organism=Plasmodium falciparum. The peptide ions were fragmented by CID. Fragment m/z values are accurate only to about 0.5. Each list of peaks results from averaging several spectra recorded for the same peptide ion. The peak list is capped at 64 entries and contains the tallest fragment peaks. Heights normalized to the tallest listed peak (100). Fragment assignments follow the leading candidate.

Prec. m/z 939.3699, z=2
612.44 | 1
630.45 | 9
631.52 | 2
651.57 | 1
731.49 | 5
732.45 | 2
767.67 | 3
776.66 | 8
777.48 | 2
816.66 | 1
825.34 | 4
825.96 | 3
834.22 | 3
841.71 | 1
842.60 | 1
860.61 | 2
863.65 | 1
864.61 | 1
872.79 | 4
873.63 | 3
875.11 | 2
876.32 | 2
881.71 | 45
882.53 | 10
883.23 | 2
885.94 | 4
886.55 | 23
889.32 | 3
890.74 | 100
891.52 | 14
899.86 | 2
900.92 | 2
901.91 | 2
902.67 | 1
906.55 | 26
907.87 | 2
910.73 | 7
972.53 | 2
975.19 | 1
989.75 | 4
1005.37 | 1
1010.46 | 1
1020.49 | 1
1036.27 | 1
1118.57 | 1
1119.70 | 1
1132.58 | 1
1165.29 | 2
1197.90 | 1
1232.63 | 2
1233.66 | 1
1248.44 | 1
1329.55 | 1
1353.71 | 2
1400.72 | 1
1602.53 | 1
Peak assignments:
mz,ion
630.45,y5
731.49,y6 +T
989.75,y8 +EE
825.34,y13++
883.23,y14++ +D
889.32,b7
776.66,y13-H3PO4++
834.22,y14-H3PO4++
890.74,precursor-H3PO4++
631.52,y5 13C
First choice: (+42.01)-ADYSS(+79.97)NEEETPKEEK [toss-up]; or (+42.01)-ADYS(+79.97)SNEEETPKEEK [long shot]; or (+42.01)-ADY(+79.97)SSNEEETPKEEK [long shot]